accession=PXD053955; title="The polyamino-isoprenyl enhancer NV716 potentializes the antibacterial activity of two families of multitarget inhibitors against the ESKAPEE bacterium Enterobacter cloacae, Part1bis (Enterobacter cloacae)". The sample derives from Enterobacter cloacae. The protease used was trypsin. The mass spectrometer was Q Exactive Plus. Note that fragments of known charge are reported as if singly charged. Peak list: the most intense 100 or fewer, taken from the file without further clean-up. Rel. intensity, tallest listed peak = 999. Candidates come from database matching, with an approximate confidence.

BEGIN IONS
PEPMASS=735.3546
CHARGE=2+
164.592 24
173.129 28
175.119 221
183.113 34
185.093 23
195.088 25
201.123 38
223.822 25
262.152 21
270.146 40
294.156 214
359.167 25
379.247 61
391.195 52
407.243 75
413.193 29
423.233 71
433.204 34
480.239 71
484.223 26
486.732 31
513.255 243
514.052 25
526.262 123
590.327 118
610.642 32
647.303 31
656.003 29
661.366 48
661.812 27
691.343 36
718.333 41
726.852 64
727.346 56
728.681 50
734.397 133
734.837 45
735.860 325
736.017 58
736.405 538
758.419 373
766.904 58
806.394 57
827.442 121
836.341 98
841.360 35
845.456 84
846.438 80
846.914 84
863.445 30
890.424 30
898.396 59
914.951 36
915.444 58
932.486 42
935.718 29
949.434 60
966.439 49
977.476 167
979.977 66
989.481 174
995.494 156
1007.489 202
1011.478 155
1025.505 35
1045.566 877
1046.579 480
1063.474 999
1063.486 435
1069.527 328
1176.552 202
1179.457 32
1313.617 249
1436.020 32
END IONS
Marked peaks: 1063.474 [y9], 1313.617 [y11], 175.119 [y1], 294.156 [b3], 1176.552 [y10], 836.341 [y7], 407.243 [b4], 726.852 [p-NH3++], 379.247 [a4], 949.434 [y8], 391.195 [y3], 863.445 [b8]
First choice: VGHLNLNDTDTDR
Estimated confidence: 99%
Competing matches: nothing close
PTMs: none; Chemical formula: C59H96N20O24; Theoretical neutral mass: 1468.6906 Da; Mass error: +2.7 ppm; Bonds covered: 8 of 12; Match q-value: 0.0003; Protein match: N5-carboxyaminoimidazole ribonucleotide synthase (purK, A0ABD0BRW2); Observed mass: 1468.695 Da